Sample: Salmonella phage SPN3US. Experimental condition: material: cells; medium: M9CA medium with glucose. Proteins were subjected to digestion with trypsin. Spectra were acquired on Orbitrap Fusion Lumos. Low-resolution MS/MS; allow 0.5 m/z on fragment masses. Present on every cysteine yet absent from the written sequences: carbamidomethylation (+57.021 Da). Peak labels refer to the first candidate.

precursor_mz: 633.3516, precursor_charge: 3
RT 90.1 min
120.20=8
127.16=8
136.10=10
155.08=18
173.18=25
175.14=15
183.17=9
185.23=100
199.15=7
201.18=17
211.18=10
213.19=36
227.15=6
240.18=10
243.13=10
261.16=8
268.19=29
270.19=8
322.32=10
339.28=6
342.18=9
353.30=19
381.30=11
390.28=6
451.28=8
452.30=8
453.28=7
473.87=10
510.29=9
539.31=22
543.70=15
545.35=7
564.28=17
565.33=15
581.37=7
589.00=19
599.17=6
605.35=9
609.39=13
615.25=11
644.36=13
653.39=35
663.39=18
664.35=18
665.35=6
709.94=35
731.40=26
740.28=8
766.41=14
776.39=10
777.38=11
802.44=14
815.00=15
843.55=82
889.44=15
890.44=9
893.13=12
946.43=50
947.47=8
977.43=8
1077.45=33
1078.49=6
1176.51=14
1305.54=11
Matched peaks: 175.14 = y1 +R | 545.35 = y4 +ELK | 731.40 = y6 +GE | 802.44 = y7 +A | 889.44 = y8 +S | 946.43 = y9 +G | 1077.45 = y10 +M | 539.31 = y10^2+ | 1176.51 = y11 +V | 589.00 = y11^2+ | 1305.54 = y12 +E | 653.39 = y12^2+ | 709.94 = y13^2+ +I | 766.41 = y14^2+ +L | 815.00 = y15^2+ +P | 543.70 = y15^3+ | 843.55 = y16^2+ +G | 893.13 = y17^2+ +V | 213.19 = b2 +LV | 270.19 = b3 +G | 644.36 = y12-H2O^2+ | 185.23 = a2 | 339.28 = a4 | 473.87 = y9^2+ or y13^3+ | 890.44 = y8 iso1 | 947.47 = y9 iso1 | 1078.49 = y10 iso1
Rank 1: LVGPLIEVMGSAGEELKR
Estimated confidence: high, 99%
PTMs: none
Theoretical neutral mass: 1897.0343 Da
Share of listed intensity explained: 60%
Bonds covered: 14 of 17
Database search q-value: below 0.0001
Observed mass: 1897.033 Da
Order not shown by the fragments: G13-E14, E15-K17